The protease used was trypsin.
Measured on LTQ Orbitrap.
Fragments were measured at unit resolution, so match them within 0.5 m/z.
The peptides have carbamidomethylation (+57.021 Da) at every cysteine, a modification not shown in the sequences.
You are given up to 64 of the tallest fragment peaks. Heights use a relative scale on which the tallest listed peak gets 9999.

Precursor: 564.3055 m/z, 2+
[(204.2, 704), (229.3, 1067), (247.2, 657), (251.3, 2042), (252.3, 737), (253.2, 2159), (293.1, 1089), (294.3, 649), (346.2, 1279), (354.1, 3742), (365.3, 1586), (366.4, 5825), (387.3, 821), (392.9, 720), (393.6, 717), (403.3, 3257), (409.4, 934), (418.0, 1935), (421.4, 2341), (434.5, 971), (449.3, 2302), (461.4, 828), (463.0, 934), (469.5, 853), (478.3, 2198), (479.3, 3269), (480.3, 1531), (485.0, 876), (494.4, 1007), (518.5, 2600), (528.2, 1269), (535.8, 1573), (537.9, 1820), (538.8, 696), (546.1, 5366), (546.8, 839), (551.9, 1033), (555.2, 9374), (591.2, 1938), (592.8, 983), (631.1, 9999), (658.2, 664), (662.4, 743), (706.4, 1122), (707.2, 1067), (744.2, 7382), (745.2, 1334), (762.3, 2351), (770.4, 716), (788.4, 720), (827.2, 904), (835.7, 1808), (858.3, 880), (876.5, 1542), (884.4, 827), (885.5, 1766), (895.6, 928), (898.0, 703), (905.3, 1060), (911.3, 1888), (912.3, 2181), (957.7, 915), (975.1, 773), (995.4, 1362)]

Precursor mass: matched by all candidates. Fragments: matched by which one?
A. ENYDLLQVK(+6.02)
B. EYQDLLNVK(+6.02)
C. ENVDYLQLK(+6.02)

Option B. Count of matched b and y ions: 5 for A, 14 for B and 3 for C.

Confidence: confident
Peak identities: y3 at 366.4; y4 at 479.3; y6^2 at 354.1; y7 at 835.7; b2 at 293.1; b3 at 421.4; b6 at 762.3; b7 at 876.5; b3-18 at 403.3; parent-18^2 at 555.2